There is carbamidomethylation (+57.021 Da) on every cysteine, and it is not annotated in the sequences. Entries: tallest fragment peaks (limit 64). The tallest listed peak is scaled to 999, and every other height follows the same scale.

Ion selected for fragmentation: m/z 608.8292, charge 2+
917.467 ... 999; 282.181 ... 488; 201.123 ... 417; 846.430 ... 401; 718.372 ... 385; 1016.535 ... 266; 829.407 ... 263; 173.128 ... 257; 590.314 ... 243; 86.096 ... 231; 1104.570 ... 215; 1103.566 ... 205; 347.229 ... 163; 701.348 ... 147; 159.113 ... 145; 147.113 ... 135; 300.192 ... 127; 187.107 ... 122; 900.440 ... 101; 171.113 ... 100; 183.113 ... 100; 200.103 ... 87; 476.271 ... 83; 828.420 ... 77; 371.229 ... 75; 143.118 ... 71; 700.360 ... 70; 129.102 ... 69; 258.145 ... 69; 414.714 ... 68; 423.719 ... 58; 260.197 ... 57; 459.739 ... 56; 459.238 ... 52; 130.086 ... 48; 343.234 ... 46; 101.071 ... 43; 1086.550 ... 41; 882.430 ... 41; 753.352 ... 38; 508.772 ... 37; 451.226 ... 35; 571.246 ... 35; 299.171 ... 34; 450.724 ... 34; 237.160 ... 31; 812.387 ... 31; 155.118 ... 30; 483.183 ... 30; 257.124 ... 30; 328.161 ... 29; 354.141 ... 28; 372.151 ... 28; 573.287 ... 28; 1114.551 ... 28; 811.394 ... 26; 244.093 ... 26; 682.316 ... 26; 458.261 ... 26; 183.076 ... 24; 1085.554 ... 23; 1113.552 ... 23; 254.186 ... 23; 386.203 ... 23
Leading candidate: LSVAQQNESLK, 99%
Chemical formula: C51H89N15O19; Monoisotopic mass: 1215.6459 Da; Mass error: -1.7 ppm; Matched intensity: 95%; Cleavages seen: 10 of 10; Precursor neutral mass: 1215.644 Da; Order not shown by the fragments: none
Peak identities: {"L/I immonium": 86.10, "Q immonium": 101.07, "y1-H2O+": 129.10, "y1-NH3+": 130.09, "int VA-CO": 143.12, "y1+": 147.11, "int SV-CO": 159.11, "int VA": 171.11, "a2+": 173.13, "b2-H2O+": 183.11, "int SV": 187.11, "int AQ": 200.10, "b2+": 201.12, "int NE": 244.09, "int QQ": 257.12, "int SVA": 258.15, "y2+": 260.20, "b3-H2O+": 282.18, "int VAQ": 299.17, "b3+": 300.19, "int AQQ": 328.16, "a4+": 343.23, "y3+": 347.23, "int QNE-H2O": 354.14, "b4+": 371.23, "int QNE": 372.15, "int SVAQ": 386.20, "y7-H2O++": 414.71, "y7++": 423.72, "y8-NH3++": 450.72, "y8-NH3++ 13C": 451.23, "y4-H2O+": 458.26, "y8++": 459.24, "y8++ 13C": 459.74, "y4+": 476.27, "y9++": 508.77, "y5-NH3+": 573.29, "y5+": 590.31, "y6-H2O+": 700.36, "y6-NH3+": 701.35, "y6+": 718.37, "y7-H2O+": 828.42, "y7-NH3+": 829.41, "y7+": 846.43, "y8-NH3+": 900.44, "y8+": 917.47, "y9+": 1016.54, "y10-H2O+": 1085.55, "y10-NH3+": 1086.55, "y10+": 1103.57, "y10+ 13C": 1104.57}

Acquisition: The sample is from Prevotella intermedia ATCC 25611 = DSM 20706. Digestion protease: trypsin. The data come from Orbitrap Fusion Lumos.